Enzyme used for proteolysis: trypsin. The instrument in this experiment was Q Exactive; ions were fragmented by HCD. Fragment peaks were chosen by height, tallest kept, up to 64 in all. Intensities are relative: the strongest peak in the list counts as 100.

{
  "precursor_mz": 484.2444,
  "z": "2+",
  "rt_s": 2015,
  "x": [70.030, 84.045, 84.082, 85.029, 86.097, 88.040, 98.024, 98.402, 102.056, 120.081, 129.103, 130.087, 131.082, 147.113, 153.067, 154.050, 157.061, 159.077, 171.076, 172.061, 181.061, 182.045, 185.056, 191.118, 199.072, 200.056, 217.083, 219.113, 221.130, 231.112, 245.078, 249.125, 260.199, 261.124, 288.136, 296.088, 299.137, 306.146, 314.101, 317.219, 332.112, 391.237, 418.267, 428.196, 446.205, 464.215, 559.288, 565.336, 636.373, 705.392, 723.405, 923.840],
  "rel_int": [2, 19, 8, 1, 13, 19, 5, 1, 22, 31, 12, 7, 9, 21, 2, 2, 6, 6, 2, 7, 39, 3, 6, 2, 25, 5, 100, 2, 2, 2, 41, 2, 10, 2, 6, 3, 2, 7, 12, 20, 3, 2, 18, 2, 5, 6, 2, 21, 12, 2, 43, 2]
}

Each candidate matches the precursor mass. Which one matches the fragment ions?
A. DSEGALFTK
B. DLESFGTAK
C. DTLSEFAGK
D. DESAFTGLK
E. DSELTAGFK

Pick D, DESAFTGLK. b and y ions matched: 3 for A, 1 for B, 2 for C, 9 for D and 3 for E.

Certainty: 99%
Peak labels: imm E-H2O (84.05), imm K-NH3 (84.08), imm L/I (86.10), a1 (88.04), imm E (102.06), imm F (120.08), y1-H2O (129.10), y1-NH3 (130.09), SA-CO internal (131.08), y1 (147.11), SA internal (159.08), AF-CO internal (191.12), a2 (217.08), AF internal (219.11), FT-CO internal (221.13), FT-H2O internal (231.11), b2 (245.08), FT internal (249.13), y2 (260.20), SAF-H2O internal (288.14), SAF internal (306.15), b3-H2O (314.10), y3 (317.22), b3 (332.11), y4 (418.27), y5 (565.34), y6 (636.37), y7-H2O (705.39), y7 (723.41)